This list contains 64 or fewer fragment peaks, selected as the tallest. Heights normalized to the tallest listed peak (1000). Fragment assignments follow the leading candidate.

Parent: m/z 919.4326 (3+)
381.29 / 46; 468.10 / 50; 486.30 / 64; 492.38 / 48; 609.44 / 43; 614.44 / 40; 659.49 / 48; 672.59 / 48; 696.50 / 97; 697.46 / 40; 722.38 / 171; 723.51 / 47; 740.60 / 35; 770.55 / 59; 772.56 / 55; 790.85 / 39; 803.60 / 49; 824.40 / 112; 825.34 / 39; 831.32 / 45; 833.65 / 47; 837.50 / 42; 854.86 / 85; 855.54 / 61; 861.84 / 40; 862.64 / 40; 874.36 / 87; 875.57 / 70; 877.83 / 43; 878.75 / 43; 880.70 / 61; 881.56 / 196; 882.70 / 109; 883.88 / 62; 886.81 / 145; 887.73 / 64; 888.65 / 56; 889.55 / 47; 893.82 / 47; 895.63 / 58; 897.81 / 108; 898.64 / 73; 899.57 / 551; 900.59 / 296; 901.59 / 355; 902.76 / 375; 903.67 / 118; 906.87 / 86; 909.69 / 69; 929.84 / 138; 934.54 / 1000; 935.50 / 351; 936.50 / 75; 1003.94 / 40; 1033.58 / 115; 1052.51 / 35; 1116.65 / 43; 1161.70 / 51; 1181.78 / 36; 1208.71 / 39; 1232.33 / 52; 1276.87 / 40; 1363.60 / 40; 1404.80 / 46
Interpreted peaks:
492.38	y4
722.38	y6 +TE
837.50	y7 +D
934.54	y8 +P
1033.58	y9 +V
1161.70	y10 +Q
1363.60	y12 +SD
880.70	y16^2
824.40	y22^3
899.57	b8
740.60	b14^2
881.56	b8-H2O
902.76	b17-H2O^2
723.51	y6 M+1
882.70	b8-H2O M+1
900.59	b8 M+1
935.50	y8 M+1
Match: EGVQKEDIPPADLSDQVPDTESETR with an M+1 precursor
Confidence: 90%
Mods: none | Chemical formula: C114H183N31O48 | Calculated mass: 2754.2832 Da | Share of listed intensity explained: 54% | Bond coverage: 11 of 24 | From protein: Complement C3 (C3, P01024) | Protein's organism: Homo sapiens | Observed mass: 2755.276 Da (M+1 peak)

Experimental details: Material from Homo sapiens was analysed. Recorded for this sample: material: carotid atherosclerotic plaque tissue; clinical group: carotid atherosclerosis; method: SDS-PAGE in-gel tryptic digest, label-free LC-MS/MS; fraction: gel band 2. The peptides result from digestion with trypsin. Fragmentation | CID. Fragment tolerance: 0.5 m/z.